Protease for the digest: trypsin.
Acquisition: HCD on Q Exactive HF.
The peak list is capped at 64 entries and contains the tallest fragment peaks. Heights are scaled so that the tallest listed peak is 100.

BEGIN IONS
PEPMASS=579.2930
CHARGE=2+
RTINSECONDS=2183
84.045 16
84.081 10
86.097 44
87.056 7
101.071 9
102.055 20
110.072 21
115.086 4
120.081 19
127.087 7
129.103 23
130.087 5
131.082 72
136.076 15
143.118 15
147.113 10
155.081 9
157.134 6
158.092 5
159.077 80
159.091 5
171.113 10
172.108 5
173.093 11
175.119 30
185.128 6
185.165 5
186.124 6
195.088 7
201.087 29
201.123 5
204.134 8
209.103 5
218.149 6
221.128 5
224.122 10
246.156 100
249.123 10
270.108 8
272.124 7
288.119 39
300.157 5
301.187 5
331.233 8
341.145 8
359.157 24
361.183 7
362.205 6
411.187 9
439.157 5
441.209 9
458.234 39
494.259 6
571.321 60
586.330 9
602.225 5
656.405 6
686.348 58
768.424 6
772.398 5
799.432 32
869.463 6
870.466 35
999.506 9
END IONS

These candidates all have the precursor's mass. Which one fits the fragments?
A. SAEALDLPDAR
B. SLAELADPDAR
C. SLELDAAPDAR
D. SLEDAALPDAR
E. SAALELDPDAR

SAEALDLPDAR, choice A. Match counts for b and y ions: 12 for A, 5 for B, 5 for C, 6 for D and 7 for E.

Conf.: 99%
Matched peaks: y2 (246.16); b2 (159.08); a2 (131.08); y5 (571.32); y6 (686.35); L/I immonium (86.10); b3 (288.12); y4 (458.23); y8 (870.47); y7 (799.43); y1 (175.12); internal-AE (201.09); b4 (359.16); E immonium (102.06); E-H2O immonium (84.05); internal-AE-CO (173.09); y9 (999.51); y4-NH3 (441.21); b4-H2O (341.15); b3-H2O (270.11); internal-AEA (272.12); y3 (361.18); internal-AL (185.13); internal-AL-CO (157.13); internal-ALD (300.16); y1-NH3 (158.09)